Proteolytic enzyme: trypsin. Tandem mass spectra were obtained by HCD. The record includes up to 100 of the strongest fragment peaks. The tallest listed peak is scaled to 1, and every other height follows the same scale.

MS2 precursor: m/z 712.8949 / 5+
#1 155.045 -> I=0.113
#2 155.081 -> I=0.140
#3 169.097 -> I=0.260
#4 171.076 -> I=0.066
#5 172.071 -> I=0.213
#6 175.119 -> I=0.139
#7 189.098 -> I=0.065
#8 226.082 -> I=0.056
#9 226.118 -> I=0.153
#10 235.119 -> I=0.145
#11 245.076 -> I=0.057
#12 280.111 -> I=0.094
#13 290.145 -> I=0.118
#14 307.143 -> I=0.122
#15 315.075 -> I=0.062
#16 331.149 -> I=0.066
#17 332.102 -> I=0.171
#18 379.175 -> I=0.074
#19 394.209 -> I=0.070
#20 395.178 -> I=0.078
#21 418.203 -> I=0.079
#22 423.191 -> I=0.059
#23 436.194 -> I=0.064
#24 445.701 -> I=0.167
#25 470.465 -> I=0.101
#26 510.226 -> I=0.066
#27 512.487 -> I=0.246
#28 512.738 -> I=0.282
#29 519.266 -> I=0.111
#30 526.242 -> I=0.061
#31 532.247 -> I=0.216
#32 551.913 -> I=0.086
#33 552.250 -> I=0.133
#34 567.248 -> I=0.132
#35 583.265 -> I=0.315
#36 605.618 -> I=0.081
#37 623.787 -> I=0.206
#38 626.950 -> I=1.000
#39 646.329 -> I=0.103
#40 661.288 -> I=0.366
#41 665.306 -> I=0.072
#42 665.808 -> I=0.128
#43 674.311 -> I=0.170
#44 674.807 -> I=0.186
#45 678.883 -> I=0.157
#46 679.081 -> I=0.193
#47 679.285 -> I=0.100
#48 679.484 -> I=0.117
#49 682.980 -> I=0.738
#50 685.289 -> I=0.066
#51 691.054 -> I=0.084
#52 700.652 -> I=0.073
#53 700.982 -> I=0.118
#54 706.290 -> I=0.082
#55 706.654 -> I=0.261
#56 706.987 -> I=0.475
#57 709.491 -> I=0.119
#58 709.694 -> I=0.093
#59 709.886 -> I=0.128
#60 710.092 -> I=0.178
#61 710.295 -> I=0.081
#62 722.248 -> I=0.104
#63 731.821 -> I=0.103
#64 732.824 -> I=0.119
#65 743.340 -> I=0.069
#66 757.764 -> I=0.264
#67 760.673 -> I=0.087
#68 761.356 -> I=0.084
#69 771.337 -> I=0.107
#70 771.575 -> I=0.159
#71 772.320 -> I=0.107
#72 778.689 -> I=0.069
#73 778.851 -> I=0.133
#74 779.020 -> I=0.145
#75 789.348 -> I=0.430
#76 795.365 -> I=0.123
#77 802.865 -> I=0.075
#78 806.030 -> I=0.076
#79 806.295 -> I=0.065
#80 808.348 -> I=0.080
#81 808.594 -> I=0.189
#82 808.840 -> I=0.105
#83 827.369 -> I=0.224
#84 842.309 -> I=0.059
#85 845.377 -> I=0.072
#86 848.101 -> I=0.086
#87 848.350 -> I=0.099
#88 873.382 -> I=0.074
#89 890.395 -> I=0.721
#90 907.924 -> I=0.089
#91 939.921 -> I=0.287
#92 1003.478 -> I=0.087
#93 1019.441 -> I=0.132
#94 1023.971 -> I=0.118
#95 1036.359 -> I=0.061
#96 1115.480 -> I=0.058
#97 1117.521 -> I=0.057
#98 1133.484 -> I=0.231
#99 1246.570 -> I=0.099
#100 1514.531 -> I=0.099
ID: GNC[+57.0215]FC[+57.0215]YGHASEC[+57.0215]APAPGAPAHAEGM[+15.9949]VHGAC[+57.0215]IC[+57.0215]K, probability 90%
Modified residues: carbamidomethylation on C3, carbamidomethylation on C5, carbamidomethylation on C12, oxidation on M25, carbamidomethylation on C30 and carbamidomethylation on C32
Formula: C146H218N46O47S6
Calculated mass: 3559.4407 Da
Error: -0.7 ppm
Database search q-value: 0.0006
Precursor neutral mass: 3559.438 Da
Peak identities: 155.05 [b2-NH3] | 172.07 [b2] | 226.12 [int. APG] | 307.14 [y2] | 315.08 [b3-NH3] | 332.10 [b3] | 394.21 [int. PAPGA] | 423.19 [y7++] | 551.91 [y15+++] | 552.25 [y15+++ 13C] | 626.95 [y18+++] | 682.98 [y20+++] | 706.65 [y21+++] | 706.99 [y21+++ 13C] | 709.49 [precursor-NH3^5] | 709.69 [precursor-NH3^5 13C] | 722.25 [b12++] | 757.76 [b13++] | 778.85 [y14++] | 795.37 [y15-CH4SO++] | 806.30 [b14++] | 827.37 [y15++] | 845.38 [y7] | 907.92 [y18-CH4SO++] | 939.92 [y18++] | 1023.97 [y20++] | 1514.53 [b13]